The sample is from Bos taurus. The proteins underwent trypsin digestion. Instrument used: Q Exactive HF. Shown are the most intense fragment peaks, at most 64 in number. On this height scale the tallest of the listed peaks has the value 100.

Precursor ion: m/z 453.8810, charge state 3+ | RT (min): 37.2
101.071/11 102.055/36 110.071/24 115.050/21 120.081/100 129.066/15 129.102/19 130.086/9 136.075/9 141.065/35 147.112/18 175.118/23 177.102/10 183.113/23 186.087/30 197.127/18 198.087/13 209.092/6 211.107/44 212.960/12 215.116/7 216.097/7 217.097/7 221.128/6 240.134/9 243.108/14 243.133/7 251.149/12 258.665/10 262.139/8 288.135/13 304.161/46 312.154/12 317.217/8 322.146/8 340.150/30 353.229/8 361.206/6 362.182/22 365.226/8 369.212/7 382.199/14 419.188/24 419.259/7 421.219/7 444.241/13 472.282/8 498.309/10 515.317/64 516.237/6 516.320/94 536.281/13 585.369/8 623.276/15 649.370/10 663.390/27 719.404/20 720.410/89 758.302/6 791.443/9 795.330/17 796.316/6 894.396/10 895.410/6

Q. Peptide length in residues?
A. It contains 12 residues.

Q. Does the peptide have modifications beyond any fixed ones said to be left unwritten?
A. Yes, this peptide carries deamidation on N7.

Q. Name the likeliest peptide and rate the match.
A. TNLHVGN(deam)GFDER
Posterior probability: 0.98
Not ruled out: none close

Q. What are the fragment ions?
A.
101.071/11 [unassigned] 102.055/36 [Imm-E] 110.071/24 [Imm-H] 115.050/21 [unassigned] 120.081/100 [Imm-F] 129.066/15 [unassigned] 129.102/19 [unassigned] 130.086/9 [unassigned] 136.075/9 [unassigned] 141.065/35 [unassigned] 147.112/18 [unassigned] 175.118/23 [y1] 177.102/10 [unassigned] 183.113/23 [unassigned] 186.087/30 [unassigned] 197.127/18 [unassigned] 198.087/13 [b2-H2O] 209.092/6 [unassigned] 211.107/44 [unassigned] 212.960/12 [unassigned] 215.116/7 [unassigned] 216.097/7 [b2] 217.097/7 [unassigned] 221.128/6 [unassigned] 240.134/9 [unassigned] 243.108/14 [unassigned] 243.133/7 [unassigned] 251.149/12 [unassigned] 258.665/10 [unassigned] 262.139/8 [unassigned] 288.135/13 [unassigned] 304.161/46 [y2] 312.154/12 [b3-NH3] 317.217/8 [unassigned] 322.146/8 [unassigned] 340.150/30 [unassigned] 353.229/8 [unassigned] 361.206/6 [unassigned] 362.182/22 [unassigned] 365.226/8 [unassigned] 369.212/7 [unassigned] 382.199/14 [unassigned] 419.188/24 [y3] 419.259/7 [unassigned] 421.219/7 [unassigned] 444.241/13 [unassigned] 472.282/8 [unassigned] 498.309/10 [unassigned] 515.317/64 [unassigned] 516.237/6 [y9 2+] 516.320/94 [unassigned] 536.281/13 [unassigned] 585.369/8 [unassigned] 623.276/15 [y5] 649.370/10 [unassigned] 663.390/27 [unassigned] 719.404/20 [unassigned] 720.410/89 [unassigned] 758.302/6 [unassigned] 791.443/9 [unassigned] 795.330/17 [y7] 796.316/6 [unassigned] 894.396/10 [y8] 895.410/6 [unassigned]

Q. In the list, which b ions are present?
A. b2.